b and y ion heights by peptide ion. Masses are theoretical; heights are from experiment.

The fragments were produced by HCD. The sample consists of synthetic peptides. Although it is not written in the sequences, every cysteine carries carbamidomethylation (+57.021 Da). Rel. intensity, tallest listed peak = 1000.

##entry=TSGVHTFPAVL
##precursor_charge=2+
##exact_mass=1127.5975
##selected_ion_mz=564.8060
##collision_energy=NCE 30
#mz|intensity|ion
132.102|270|y1
189.087|30|b2
231.170|240|y2
365.680|30|b7++
399.260|40|y4
414.206|120|b8++
449.725|80|b9++
482.236|60|b5
499.259|20|b10++
583.283|110|b6
730.352|330|b7
827.405|30|b8
898.442|1000|b9
997.510|170|b10

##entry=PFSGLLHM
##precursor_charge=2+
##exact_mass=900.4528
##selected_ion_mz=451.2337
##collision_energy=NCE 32
#mz|intensity|ion
150.058|30|y1
245.128|180|b2
287.117|1000|y2
332.160|50|b3
376.708|20|b7++
389.182|60|b4
400.201|170|y3
502.266|130|b5
513.285|30|y4
570.307|70|y5
615.350|60|b6
657.339|340|y6
804.407|270|y7

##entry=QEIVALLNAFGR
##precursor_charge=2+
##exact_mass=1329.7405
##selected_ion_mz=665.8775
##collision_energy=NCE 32
#mz|intensity|ion
175.119|40|y1
232.140|60|y2
258.108|460|b2
371.193|300|b3
379.209|80|y3
450.246|90|y4
470.261|40|b4
541.298|30|b5
564.289|340|y5
654.382|10|b6
677.373|560|y6
790.457|520|y7
861.494|1000|y8
960.562|660|y9
1073.647|400|y10
1202.689|40|y11

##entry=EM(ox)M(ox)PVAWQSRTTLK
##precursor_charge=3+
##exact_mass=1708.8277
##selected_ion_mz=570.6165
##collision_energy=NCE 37
#mz|intensity|ion
147.113|768|y1
260.197|214|y2
277.085|322|b2
353.216|54|y6++
361.245|36|y3
417.246|71|y7++
424.121|71|b3
462.292|71|y4
510.285|303|y8++
545.804|571|y9++
595.338|339|y10++
618.393|54|y5
643.864|875|y11++
705.425|464|y6
717.382|54|y12++
833.484|589|y7
1019.563|589|y8
1090.600|1000|y9
1189.669|214|y10
1286.722|36|y11

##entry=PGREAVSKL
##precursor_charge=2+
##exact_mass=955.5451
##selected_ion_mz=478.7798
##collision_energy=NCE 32
#mz|intensity|ion
132.102|90|y1
256.135|40|b5++
260.197|220|y2
305.669|60|b6++
311.183|60|b3
347.229|120|y3
349.185|70|b7++
413.233|530|b8++
440.225|50|b4
511.262|250|b5
610.331|1000|b6
697.363|820|b7
825.458|210|b8
859.500|50|y8

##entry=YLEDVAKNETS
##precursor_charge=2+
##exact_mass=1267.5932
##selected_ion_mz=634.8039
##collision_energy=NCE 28
#mz|intensity|ion
106.050|90|y1
207.098|270|y2
277.155|980|b2
406.197|160|b3
450.183|20|y4
521.224|270|b4
531.759|100|b9++
553.272|30|y10++
578.278|260|y5
582.283|140|b10++
620.293|130|b5
649.315|640|y6
691.330|90|b6
748.384|240|y7
819.425|30|b7
863.411|430|y8
933.468|50|b8
992.453|1000|y9
1062.510|280|b9
1105.537|110|y10
1163.558|40|b10